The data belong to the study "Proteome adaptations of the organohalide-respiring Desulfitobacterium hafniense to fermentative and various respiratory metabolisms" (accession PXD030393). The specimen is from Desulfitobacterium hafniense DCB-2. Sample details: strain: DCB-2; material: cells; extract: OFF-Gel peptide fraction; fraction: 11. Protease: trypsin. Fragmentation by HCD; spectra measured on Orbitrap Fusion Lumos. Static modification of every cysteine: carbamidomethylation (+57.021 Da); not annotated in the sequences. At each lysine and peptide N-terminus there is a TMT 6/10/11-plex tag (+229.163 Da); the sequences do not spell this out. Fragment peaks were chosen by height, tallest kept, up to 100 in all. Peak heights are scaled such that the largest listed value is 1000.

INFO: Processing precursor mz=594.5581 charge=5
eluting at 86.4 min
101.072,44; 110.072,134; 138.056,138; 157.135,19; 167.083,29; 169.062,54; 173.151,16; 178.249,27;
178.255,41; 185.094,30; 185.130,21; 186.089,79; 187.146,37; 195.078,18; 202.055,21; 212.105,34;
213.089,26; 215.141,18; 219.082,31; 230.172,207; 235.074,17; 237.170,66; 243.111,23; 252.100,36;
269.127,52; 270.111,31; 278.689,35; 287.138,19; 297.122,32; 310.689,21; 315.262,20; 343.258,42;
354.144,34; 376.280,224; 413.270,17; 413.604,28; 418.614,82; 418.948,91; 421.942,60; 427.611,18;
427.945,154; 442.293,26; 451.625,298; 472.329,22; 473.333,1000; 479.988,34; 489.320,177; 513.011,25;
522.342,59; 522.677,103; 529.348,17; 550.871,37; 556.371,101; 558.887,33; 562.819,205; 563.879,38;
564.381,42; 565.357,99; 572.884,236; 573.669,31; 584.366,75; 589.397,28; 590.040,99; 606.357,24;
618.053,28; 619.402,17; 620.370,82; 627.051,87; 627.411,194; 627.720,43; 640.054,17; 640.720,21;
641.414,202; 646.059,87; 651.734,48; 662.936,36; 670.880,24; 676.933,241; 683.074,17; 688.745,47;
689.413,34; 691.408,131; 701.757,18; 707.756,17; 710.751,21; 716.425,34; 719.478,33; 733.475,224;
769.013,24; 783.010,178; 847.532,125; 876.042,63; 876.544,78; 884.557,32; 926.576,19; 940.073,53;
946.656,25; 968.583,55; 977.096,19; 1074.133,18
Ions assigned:
101.072: immonium Q
110.072: immonium H
157.135: internal-AL-CO
185.130: internal-AL
186.089: internal-GQ
187.146: internal-TI-CO
215.141: internal-TI
219.082: internal-AM(ox)
230.172: whole tag
237.170: y2++
243.111: internal-GQG
269.127: internal-GQT-H2O
278.689: y3-CH4SO++
287.138: internal-GQT
310.689: y3++
315.262: a1+
343.258: b1+
376.280: y1+
427.945: b7+++
451.625: b8+++
473.333: y2+
489.320: b9+++
522.342: b10+++
522.677: b10+++ iso1
556.371: y3-CH4SO+
563.879: b6-H2O++
564.381: b6-H2O++ iso1
565.357: b11+++
572.884: b6++
584.366: b12+++
589.397: b3+
620.370: y3+
627.051: b13+++
627.411: y4-CH4SO+
641.414: b7++
646.059: b14+++
676.933: b8++
688.745: b15+++
691.408: y4+
733.475: b9++
783.010: b10++
847.532: b11++
876.042: b12++
876.544: b12++ iso1
940.073: b13++
946.656: b4+
968.583: b14++
1074.133: b16-H2O++
Proposed sequence: LFVKPTHALVEGQGQTIAM(ox)PK, very strong
Modifications: oxidation on M19 | Molecular formula: C127[13C]12H229N30[15N]3O35S | Monoisotopic mass: 2967.7188 Da | Precursor error: +11.9 ppm | Intensity explained: 74% | Protein match: Fumarylacetoacetate (FAA) hydrolase (Dhaf_1979, B8FRA4) | Taxon: Desulfitobacterium hafniense | Order not shown by the fragments: F2-V3, P5-T6, T16-I17